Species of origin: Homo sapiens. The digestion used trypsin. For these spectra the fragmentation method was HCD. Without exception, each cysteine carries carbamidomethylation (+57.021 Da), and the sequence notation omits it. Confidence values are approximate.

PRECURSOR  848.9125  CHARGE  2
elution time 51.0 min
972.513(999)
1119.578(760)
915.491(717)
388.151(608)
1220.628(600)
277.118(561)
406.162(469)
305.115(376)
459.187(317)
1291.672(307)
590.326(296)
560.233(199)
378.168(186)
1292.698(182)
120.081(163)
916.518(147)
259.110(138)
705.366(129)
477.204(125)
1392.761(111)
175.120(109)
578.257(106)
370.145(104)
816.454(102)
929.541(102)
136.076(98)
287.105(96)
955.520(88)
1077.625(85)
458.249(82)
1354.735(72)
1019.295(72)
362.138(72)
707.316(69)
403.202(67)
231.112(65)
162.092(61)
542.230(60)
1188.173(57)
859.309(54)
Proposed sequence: (+42.01)-DFTATFGPLDSLNTR
Assignment confidence: 99%
Mods: acetylation on the N-terminus | Theoretical neutral mass: 1695.8104 Da | Error: +0.0 ppm | Explained intensity: 81% | Bond coverage: 9 of 14 | Protein: Pyruvate carboxylase, mitochondrial (PC, P11498) | Location: 1022-1036 | Order taken from the database: D1-F2, P8-L9, S11-T14
Peak assignments: 120.081 [F immonium], 175.120 [y(1)], 277.118 [a(2)], 287.105 [b(2)-18], 305.115 [b(2)], 378.168 [a(3)], 388.151 [b(3)-18], 406.162 [b(3)], 458.249 [y(8)^2], 459.187 [b(4)-18], 477.204 [b(4)], 560.233 [b(5)-18], 578.257 [b(5)], 590.326 [y(5)], 705.366 [y(6)], 707.316 [b(6)-18], 915.491 [y(8)], 972.513 [y(9)], 1119.578 [y(10)], 1220.628 [y(11)], 1291.672 [y(12)]